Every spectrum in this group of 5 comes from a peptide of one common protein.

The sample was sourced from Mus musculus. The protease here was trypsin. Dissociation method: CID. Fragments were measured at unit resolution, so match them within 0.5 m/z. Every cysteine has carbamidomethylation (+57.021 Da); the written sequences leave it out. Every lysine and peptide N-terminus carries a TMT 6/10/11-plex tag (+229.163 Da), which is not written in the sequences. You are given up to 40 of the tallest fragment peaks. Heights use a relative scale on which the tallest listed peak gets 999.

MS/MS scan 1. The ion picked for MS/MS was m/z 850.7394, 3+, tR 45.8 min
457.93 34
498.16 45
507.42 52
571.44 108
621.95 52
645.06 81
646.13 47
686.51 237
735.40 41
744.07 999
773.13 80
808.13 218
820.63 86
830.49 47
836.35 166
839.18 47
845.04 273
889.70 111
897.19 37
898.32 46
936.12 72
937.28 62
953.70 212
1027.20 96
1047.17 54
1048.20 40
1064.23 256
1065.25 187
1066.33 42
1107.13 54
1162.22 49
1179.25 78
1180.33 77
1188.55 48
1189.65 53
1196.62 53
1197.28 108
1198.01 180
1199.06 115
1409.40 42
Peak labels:
* 498.16 = y3
* 645.06 = y4
* 773.13 = y5
* 936.12 = y6
* 1064.23 = y7
* 1179.25 = y8
* 1409.40 = y10
* 571.44 = b8^2+
* 621.95 = b9^2+
* 686.51 = b10^2+
* 744.07 = b11^2+
* 808.13 = b12^2+
* 889.70 = b13^2+
* 953.70 = b14^2+
* 1027.20 = b15^2+
* 1188.55 = b17^2+
* 1047.17 = y7-NH3
* 1162.22 = y8-NH3
* 897.19 = b6-NH3
* 1048.20 = y7-NH3 isotope
* 1065.25 = y7 isotope
Assignment: TQRPAMVQTEDQYQFCYR, probability 0.99

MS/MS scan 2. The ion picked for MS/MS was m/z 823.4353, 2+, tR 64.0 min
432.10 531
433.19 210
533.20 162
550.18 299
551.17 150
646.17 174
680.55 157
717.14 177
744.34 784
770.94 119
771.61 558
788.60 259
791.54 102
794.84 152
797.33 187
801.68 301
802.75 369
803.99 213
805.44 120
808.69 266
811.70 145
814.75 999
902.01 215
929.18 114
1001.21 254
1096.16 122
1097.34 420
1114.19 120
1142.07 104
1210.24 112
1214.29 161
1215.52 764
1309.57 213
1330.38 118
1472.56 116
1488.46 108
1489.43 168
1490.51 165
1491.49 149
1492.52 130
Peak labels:
* 550.18 = y4
* 929.18 = y7
* 1214.29 = y10
* 432.10 = b2
* 533.20 = b3
* 646.17 = b4
* 717.14 = b5
* 814.75 = precursor-H2O^2+
* 433.19 = b2 isotope
Assignment: SDTIASYELVYR, probability 0.99

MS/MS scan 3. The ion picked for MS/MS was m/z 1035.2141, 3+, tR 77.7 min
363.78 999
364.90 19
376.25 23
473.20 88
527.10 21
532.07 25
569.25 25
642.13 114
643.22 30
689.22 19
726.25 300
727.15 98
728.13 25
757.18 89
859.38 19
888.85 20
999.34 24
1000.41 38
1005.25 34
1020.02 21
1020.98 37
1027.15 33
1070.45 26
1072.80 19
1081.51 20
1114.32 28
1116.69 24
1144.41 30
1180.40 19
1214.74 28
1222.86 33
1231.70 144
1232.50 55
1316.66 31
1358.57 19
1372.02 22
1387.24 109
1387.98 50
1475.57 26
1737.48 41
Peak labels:
* 376.25 = y1
* 473.20 = y2
* 726.25 = y4
* 363.78 = y4^2+
* 999.34 = y7
* 1070.45 = y8
* 1358.57 = y10
* 569.25 = y13^3+
* 1116.69 = y20^2+
* 1231.70 = y22^2+
* 1387.24 = y25^2+
* 527.10 = b3
* 642.13 = b4
* 1027.15 = b8
* 1114.32 = b9
* 643.22 = b4 isotope
* 727.15 = y4 isotope
Assignment: TPVDQTGVSGGVASFICQATGDPRPK, probability 0.99

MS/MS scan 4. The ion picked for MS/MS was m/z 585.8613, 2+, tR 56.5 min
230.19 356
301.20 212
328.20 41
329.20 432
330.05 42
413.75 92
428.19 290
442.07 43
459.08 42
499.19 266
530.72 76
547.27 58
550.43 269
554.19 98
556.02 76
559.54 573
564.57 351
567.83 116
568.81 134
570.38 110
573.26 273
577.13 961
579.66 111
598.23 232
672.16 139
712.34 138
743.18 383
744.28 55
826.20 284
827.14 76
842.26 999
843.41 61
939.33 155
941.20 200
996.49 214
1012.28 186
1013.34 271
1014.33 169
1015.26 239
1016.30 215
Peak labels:
* 459.08 = y4
* 230.19 = y4^2+
* 573.26 = y5
* 672.16 = y6
* 743.18 = y7
* 842.26 = y8
* 329.20 = b1
* 428.19 = b2
* 499.19 = b3
* 598.23 = b4
* 712.34 = b5
* 826.20 = b6
* 939.33 = b7
* 996.49 = b8
* 442.07 = y4-NH3
* 556.02 = y5-NH3
* 301.20 = a1
* 577.13 = precursor-H2O^2+
* 744.28 = y7 isotope
* 827.14 = b6 isotope
* 843.41 = y8 isotope
Assignment: VVAVNNIGR, probability 0.99

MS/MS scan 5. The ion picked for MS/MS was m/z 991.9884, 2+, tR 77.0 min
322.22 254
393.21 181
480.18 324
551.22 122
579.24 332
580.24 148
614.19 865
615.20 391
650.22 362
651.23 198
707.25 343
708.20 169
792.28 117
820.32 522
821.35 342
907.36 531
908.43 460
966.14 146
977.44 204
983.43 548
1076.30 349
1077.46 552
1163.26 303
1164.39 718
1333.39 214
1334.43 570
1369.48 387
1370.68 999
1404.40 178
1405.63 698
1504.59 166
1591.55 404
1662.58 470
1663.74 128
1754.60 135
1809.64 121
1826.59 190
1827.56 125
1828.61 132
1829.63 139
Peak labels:
* 322.22 = y2
* 614.19 = y4
* 1076.30 = y8
* 1163.26 = y9
* 1333.39 = y11
* 1404.40 = y12
* 393.21 = b1
* 480.18 = b2
* 579.24 = b3
* 650.22 = b4
* 707.25 = b5
* 820.32 = b6
* 907.36 = b7
* 1369.48 = b11
* 551.22 = a3
* 792.28 = a6
* 1504.59 = a12
* 580.24 = b3 isotope
* 615.20 = y4 isotope
* 651.23 = b4 isotope
* 708.20 = b5 isotope
* 821.35 = b6 isotope
Assignment: YSVAGLSPYSDYEFR, probability 0.99

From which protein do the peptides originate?
Receptor-type tyrosine-protein phosphatase delta (Ptprd, Q64487).